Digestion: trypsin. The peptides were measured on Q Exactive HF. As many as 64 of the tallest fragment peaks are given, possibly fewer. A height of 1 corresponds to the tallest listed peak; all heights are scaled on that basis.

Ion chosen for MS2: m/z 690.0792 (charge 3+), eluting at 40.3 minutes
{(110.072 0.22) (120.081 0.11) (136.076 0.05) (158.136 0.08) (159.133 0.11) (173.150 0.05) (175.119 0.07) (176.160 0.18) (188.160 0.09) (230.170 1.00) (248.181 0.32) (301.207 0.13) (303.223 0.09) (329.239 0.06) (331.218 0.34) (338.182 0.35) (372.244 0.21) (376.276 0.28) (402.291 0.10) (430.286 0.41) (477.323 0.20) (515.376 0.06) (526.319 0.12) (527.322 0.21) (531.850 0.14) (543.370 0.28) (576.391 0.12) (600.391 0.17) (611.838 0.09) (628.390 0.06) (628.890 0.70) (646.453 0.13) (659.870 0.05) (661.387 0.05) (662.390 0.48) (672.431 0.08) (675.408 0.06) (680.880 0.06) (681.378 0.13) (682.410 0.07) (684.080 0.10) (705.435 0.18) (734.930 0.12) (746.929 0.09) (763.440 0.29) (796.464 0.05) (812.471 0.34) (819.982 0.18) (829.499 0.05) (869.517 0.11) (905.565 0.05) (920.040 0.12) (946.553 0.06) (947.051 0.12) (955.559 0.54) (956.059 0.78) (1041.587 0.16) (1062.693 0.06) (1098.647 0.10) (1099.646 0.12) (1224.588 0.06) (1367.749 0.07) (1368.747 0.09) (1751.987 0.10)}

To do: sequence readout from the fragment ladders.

Precursor at m/z 690.0792 and 3+, hence neutral mass 2067.216 Da.

y fragments, read from the C-terminus, starting with one water and one proton (19.018):
y1 376.276: +357.258 = K(+229.16)
y2 477.323: +101.047 = T
y3 576.391: +99.068 = V
y4 705.435: +129.044 = E
y5 1062.693: +357.258 = K(+229.16)
Mass difference, last y ion to MH+: 1005.53 = a gap, left open

From a start of one proton (1.007), the b ions read from the N-terminal end:
b1 331.218: +330.211 = T with the terminal +229.16
b2 430.286: +99.068 = V
b3 543.370: +113.084 = L/I
b4 600.391: +57.021 = G
b6 812.471: +212.080 = a gap that could be D + P

Given the precursor mass, the b ion at 812.471 and the y ion at 1062.693 break bonds that are 194.07 apart: a gap that could be G + H

These singly charged ions give only part of the sequence: [TMT6plex]-TVLG[gap 212.080][gap 194.07]K[TMT6plex]EVTK[TMT6plex]. L is written for L/I.

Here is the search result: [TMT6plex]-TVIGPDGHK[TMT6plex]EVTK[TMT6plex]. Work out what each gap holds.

- PD: calculated 212.080, observed 212.080
- GH: calculated 194.080, observed 194.07
Peptide mass: 2067.230 Da (calculated).

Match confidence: 0.99
Fragment matches: 110.072: immonium H, 230.170: whole tag, 303.223: a1, 331.218: b1, 376.276: y1, 402.291: a2, 430.286: b2, 477.323: y2, 515.376: a3, 531.850: y5^2, 543.370: b3, 576.391: y3, 600.391: b4, 628.890: y7^2, 682.410: b9^2, 684.080: p-H2O^3, 705.435: y4, 734.930: y9^2, 746.929: b10^2, 763.440: y10^2, 796.464: b11^2, 812.471: b6, 819.982: y11^2, 1062.693: y5